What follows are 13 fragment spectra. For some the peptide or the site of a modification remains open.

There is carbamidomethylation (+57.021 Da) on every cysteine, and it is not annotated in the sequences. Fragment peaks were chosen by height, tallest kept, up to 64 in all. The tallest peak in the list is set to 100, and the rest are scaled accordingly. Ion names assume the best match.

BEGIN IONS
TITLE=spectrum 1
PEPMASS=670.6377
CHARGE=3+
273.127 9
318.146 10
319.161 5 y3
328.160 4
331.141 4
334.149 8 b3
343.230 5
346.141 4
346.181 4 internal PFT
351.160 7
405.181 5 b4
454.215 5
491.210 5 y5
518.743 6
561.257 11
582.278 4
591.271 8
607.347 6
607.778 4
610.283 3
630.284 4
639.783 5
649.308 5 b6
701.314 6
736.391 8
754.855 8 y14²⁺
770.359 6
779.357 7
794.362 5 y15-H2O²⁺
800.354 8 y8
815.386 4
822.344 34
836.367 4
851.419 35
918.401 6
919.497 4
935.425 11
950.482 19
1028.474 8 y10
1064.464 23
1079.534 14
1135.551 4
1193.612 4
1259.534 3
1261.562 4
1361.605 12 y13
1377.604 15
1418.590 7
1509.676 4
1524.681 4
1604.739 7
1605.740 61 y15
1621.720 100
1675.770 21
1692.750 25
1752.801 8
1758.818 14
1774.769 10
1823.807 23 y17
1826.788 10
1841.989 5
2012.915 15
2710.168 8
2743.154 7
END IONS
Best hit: SVM[+15.9949]APFTMTIDAHTN[+0.9840]GN[+0.9840]GK
Confidence: uncertain, 55%
Other possibilities: SVMAPFTM[+15.9949]TIDAHTN[+0.9840]GN[+0.9840]GK [outside chance, 20%]; SVMAP[+15.9949]FTMTIDAHTN[+0.9840]GN[+0.9840]GK [outside chance, 15%]
From protein: Apolipoprotein B-100 (APOB, P04114)

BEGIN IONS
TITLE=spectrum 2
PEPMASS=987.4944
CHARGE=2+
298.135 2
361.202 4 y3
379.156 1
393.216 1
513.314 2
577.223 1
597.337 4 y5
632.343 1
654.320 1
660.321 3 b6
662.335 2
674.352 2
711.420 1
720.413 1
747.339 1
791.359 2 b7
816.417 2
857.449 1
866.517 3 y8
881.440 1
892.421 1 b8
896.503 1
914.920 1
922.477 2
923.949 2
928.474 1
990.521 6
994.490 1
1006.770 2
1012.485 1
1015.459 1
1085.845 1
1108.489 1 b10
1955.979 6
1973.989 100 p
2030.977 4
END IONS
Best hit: SKESDIMTTN[+0.9840]GVIHVVDK
Confidence: favoured, 80%

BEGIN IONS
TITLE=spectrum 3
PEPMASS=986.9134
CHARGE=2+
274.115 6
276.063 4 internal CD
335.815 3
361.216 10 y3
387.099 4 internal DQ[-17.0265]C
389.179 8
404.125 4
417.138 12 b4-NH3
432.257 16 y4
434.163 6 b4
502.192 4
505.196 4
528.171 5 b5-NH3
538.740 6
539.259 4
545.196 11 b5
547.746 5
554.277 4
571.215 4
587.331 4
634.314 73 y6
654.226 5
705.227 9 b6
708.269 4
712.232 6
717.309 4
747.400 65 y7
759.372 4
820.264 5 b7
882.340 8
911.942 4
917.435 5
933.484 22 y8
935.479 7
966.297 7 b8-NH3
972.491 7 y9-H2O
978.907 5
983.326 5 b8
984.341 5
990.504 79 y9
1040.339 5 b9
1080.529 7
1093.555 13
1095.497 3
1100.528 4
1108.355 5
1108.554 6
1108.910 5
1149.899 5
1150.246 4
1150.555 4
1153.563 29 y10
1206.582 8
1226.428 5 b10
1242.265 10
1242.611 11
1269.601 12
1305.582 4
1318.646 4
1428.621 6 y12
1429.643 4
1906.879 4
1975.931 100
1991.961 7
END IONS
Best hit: NGFDQ[-17.0265]CDYGWLSDASVR
Confidence: uncertain, 45%
Other possibilities: N[-17.0265]GFDQCDYGWLSDASVR [outside chance, 30%]

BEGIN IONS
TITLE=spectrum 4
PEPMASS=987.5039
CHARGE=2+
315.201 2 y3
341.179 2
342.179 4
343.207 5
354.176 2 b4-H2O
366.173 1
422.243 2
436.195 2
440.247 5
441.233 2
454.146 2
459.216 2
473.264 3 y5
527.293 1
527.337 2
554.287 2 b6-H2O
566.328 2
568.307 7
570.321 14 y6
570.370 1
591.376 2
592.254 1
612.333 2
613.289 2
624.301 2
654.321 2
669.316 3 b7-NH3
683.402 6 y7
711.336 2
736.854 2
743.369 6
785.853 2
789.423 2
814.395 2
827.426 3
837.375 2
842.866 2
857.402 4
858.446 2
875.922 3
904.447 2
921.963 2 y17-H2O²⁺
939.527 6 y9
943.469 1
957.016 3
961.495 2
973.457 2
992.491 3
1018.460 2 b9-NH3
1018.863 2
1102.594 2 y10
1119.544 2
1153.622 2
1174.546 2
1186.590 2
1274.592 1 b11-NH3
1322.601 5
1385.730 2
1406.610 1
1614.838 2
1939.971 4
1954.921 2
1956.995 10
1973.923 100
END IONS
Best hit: IGSNTVNWYQQLPGTAPK
Confidence: probable, 90%
Chemical formula: C89H136N24O27 | Calculated mass: 1973.0007 Da | Error: -3.8 ppm | Bond coverage: 6 of 17 | From protein: Immunoglobulin lambda variable 1-44 (IGLV1-44, P01699) | Order not fixed by the main ion series: I1-W8, G14-T15, A16-K18

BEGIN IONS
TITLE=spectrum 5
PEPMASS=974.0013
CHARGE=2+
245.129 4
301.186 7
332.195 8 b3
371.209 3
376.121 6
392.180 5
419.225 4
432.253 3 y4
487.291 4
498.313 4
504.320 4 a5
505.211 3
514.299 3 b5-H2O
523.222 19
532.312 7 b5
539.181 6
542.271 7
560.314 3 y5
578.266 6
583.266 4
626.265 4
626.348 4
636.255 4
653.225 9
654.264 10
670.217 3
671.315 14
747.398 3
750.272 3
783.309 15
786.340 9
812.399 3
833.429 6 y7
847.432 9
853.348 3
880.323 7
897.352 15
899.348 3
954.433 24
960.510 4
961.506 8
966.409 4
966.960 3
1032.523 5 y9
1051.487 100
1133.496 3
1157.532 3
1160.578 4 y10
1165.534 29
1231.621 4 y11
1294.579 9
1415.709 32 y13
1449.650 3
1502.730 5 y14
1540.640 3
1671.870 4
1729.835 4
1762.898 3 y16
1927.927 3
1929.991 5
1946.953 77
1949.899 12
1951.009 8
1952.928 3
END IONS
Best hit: ALFLSPSAQQASWQVSAR
Confidence: probable, 90%
Chemical formula: C87H135N25O26 | Calculated mass: 1946.0010 Da | Error: -6.7 ppm | Bond coverage: 10 of 17 | From protein: Apolipoprotein B-100 (APOB, P04114) | Order not fixed by the main ion series: A1-L2, P6-S7, Q10-A11, S12-W13, V15-R18

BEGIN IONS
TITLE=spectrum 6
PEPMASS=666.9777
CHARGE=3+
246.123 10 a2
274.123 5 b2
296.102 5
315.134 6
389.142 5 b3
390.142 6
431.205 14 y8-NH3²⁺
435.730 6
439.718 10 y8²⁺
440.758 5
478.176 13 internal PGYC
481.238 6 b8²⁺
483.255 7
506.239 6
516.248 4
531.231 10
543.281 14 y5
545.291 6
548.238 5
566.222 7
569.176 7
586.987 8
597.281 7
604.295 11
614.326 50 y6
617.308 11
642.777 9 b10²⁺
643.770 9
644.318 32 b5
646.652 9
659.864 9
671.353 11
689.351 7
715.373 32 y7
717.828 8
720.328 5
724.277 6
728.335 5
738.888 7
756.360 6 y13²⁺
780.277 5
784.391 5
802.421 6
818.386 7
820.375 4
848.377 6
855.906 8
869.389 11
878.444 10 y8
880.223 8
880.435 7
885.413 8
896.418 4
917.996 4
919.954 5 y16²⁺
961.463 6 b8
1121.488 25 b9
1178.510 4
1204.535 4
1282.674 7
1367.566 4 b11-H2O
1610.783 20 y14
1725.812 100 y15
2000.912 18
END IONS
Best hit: CIDVRPGYCYTALTN[-17.0265]GR
Confidence: favoured, 70%

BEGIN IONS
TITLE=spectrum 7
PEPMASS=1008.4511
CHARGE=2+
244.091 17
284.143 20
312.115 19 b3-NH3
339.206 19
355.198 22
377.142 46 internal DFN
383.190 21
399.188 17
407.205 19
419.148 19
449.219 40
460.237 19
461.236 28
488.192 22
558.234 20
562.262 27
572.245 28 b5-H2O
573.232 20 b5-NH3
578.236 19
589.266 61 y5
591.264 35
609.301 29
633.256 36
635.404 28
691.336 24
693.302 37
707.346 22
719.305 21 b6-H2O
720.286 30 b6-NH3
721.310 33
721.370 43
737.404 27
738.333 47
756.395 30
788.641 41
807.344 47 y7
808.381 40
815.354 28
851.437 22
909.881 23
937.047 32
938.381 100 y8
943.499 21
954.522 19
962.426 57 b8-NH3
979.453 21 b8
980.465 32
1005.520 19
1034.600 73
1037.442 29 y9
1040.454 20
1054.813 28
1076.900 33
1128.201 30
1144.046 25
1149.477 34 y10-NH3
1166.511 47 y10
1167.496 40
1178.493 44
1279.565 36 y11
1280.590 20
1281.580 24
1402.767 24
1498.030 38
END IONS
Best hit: NVDFNFLEVMSMENNGR
Confidence: probable, 90%
Chemical formula: C85H130N24O29S2 | Calculated mass: 2014.8877 Da | Error: -0.0 ppm | Bond coverage: 6 of 16 | From protein: Inter-alpha-trypsin inhibitor heavy chain H1 (ITIH1, P19827) | Order not fixed by the main ion series: N1-F6, S11-M12, E13-R17

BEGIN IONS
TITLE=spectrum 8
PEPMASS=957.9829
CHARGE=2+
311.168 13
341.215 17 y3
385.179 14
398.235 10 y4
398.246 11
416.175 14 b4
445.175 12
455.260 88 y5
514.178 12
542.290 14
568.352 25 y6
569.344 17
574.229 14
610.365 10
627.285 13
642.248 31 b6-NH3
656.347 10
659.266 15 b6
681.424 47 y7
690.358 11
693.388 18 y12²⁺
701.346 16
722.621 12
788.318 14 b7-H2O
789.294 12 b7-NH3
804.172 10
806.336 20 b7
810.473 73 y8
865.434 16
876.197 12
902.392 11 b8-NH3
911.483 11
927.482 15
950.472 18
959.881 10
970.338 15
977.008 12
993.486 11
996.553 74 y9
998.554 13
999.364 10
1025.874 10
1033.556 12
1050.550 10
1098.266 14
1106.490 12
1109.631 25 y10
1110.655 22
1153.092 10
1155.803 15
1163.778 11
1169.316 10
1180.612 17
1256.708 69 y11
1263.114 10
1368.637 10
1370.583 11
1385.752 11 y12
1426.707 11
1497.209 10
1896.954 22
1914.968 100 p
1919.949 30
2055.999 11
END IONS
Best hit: VSNDNQ[+0.9840]FLWELIGGPPK
Confidence: uncertain, 40%
Other possibilities: VSNDN[+0.9840]QFLWELIGGPPK [outside chance, 30%]; VSN[+0.9840]DNQFLWELIGGPPK [outside chance, 25%]
From protein: Thrombospondin-2 (THBS2, P35442)

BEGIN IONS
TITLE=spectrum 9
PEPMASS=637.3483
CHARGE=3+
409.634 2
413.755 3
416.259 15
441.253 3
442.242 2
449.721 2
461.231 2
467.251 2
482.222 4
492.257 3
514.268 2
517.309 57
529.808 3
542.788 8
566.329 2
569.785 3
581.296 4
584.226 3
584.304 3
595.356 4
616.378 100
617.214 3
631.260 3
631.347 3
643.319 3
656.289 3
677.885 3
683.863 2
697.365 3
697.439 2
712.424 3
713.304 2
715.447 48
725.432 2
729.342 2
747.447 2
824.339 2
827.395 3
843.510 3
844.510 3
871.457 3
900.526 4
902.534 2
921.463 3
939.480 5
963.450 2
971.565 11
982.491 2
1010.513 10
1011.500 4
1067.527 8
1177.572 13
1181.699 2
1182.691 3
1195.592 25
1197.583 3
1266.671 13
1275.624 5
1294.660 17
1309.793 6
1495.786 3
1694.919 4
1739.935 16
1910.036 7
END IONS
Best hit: unidentified

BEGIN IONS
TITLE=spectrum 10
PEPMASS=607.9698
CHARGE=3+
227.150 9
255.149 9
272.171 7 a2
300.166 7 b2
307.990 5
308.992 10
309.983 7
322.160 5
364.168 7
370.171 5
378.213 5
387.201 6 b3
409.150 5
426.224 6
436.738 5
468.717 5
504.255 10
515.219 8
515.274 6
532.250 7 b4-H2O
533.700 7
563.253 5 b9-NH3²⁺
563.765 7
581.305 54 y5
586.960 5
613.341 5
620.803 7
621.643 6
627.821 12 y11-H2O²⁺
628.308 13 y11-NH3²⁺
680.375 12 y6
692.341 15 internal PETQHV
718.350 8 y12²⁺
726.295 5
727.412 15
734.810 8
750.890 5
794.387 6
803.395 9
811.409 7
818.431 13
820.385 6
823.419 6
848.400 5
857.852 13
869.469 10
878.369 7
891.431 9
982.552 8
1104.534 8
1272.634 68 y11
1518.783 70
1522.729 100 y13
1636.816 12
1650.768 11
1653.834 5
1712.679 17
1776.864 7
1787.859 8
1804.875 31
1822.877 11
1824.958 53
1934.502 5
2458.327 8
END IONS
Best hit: WLSYPETQHVPLSQH
Confidence: favoured, 75%

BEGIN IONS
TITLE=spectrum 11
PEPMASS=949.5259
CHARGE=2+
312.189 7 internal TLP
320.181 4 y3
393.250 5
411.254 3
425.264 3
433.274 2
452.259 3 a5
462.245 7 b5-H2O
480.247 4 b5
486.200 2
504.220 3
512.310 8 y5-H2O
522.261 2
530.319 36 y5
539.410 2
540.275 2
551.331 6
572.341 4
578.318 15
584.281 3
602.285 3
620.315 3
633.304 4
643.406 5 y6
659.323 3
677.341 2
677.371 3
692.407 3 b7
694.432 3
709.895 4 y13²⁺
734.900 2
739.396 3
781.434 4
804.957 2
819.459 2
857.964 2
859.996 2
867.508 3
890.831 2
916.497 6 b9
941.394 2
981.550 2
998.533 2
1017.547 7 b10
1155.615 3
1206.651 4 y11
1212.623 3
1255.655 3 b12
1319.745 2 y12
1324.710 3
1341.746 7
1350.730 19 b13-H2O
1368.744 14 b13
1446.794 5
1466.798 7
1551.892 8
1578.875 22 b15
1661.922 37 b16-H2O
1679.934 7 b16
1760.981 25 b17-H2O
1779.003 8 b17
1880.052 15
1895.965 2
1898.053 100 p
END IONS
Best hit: ALGTHVIHSTHTLPLTVT
Confidence: secure, 99%
Chemical formula: C85H140N24O25 | Calculated mass: 1897.0421 Da | Error: -2.6 ppm | Bond coverage: 10 of 17 | From protein: Latent-transforming growth factor beta-binding protein 1 (LTBP1, Q14766) | Order not fixed by the main ion series: A1-H5, H8-S9, H11-T12, P14-L15

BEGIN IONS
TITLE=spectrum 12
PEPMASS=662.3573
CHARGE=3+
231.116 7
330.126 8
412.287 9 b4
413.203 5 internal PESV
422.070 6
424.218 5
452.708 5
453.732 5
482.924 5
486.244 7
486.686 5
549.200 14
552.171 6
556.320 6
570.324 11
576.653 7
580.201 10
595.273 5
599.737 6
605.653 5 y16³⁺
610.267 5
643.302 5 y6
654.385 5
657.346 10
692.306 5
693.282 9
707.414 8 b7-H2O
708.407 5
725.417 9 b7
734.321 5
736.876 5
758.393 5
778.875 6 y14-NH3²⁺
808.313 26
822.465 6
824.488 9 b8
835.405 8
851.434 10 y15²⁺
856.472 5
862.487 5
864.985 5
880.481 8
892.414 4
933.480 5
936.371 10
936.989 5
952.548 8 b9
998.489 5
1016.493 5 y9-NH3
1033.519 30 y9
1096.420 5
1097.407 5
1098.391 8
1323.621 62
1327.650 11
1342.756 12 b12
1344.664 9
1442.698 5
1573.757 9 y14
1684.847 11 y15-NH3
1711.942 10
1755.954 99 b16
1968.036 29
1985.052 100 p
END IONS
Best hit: LGIKPESVQPHRPTTNPN
Confidence: probable, 90%
Chemical formula: C86H141N27O27 | Calculated mass: 1984.0490 Da | Error: +0.5 ppm | Bond coverage: 8 of 17 | From protein: Cysteine and glycine-rich protein 2 (CSRP2, Q16527) | Order not fixed by the main ion series: L1-G2, P5-S7, P10-R12, P13-N16, P17-N18

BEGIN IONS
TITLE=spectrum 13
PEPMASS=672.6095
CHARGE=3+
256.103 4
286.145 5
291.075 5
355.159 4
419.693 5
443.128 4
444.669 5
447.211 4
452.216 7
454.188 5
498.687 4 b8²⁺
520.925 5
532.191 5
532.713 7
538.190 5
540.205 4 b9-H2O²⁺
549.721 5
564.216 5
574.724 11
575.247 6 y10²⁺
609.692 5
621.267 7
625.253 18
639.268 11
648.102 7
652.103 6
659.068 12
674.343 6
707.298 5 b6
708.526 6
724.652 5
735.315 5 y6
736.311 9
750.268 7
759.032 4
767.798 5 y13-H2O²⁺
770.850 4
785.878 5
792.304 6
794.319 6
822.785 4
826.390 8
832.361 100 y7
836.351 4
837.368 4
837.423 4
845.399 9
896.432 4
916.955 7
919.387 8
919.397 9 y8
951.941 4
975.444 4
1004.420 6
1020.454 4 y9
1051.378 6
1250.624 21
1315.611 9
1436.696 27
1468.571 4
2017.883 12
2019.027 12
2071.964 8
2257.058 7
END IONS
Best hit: YKDGDQCETSPCQN[+0.9840]QGK
Confidence: uncertain, 40%
Other possibilities: YKDGDQCETSPCQ[+0.9840]NQGK [outside chance, 20%]; YKDGDQCETSPCQNQ[+0.9840]GK [outside chance, 20%]
From protein: Coagulation factor X (F10, P00742)

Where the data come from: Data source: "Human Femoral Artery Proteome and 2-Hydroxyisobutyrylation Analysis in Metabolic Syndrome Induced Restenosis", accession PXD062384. Material from Homo sapiens was analysed. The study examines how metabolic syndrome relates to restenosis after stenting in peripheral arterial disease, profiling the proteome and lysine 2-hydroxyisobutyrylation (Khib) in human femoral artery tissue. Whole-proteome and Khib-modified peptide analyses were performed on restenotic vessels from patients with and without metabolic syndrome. Proteolytic enzyme: trypsin. The data come from timsTOF Pro. Charge deconvolution was applied to those fragments whose charge was readable.